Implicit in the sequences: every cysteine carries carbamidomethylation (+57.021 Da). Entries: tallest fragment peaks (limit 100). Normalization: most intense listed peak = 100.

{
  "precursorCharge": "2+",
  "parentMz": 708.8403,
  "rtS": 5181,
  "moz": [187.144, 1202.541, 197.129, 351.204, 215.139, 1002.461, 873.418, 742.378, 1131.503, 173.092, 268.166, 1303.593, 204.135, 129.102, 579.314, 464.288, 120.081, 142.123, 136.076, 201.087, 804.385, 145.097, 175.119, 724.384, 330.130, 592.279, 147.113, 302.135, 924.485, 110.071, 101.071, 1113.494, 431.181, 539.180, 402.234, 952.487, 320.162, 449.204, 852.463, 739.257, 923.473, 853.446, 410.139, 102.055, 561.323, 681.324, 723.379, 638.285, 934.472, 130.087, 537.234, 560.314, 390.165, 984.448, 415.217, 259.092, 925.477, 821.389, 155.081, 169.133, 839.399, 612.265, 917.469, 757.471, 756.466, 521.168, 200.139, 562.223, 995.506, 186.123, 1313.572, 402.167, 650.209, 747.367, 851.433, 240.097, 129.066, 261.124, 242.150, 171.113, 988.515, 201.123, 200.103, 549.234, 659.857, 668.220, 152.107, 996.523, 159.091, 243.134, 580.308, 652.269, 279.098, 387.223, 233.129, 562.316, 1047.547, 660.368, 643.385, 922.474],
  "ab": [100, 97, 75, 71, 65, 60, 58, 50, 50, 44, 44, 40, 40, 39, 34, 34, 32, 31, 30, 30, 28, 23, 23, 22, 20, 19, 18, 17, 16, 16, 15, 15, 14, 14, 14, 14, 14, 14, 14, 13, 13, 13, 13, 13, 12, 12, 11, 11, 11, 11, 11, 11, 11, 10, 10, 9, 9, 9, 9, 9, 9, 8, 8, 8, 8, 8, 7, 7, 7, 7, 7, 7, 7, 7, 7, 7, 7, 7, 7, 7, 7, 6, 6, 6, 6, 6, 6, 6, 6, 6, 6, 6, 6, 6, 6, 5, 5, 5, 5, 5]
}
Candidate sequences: {"ITAEEMYDIFGK": 0.99}
Elemental formula: C64H97N13O21S; Calculated monoisotopic mass: 1415.6643 Da; Share of listed intensity explained: 65%; Cleavages seen: 11 of 11; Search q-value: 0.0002; Taxon: Homo sapiens; Precursor neutral mass: 1415.666 Da; Order not fixed by the main ion series: none
Assigned peaks:
ion	m/z
a2	187.144
y10	1202.541
b2-H2O	197.129
y3	351.204
b2	215.139
y8	1002.461
y7	873.418
y6	742.378
y9	1131.503
int TA	173.092
b3-H2O	268.166
y11	1303.593
y2	204.135
y1-H2O	129.102
y5	579.314
y4	464.288
Imm-F	120.081
Imm-Y	136.076
int AE	201.087
int TA-CO	145.097
int AEE	330.130
y1	147.113
int TAE	302.135
y9-H2O	1113.494
int TAEE	431.181
int EMYD	539.180
int MYD	410.139
Imm-E	102.055
y1-NH3	130.087
y8-H2O	984.448
b4	415.217
int EE	259.092
int TA-H2O	155.081
y2-H2O	186.123
int YD	279.098
a4	387.223

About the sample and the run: The sample under study is from Homo sapiens. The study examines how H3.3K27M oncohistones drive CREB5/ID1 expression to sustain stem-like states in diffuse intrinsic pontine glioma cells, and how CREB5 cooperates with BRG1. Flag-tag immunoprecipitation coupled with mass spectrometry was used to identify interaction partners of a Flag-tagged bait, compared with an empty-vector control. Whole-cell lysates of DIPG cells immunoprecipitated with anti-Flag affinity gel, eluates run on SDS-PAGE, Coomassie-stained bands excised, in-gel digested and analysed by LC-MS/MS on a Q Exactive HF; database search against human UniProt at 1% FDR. Sample conditions: material: anti-Flag immunoprecipitate from whole-cell lysate; extract: Flag affinity pull-down, SDS-PAGE gel bands. Digest: trypsin. Instrument: Q Exactive HF, HCD.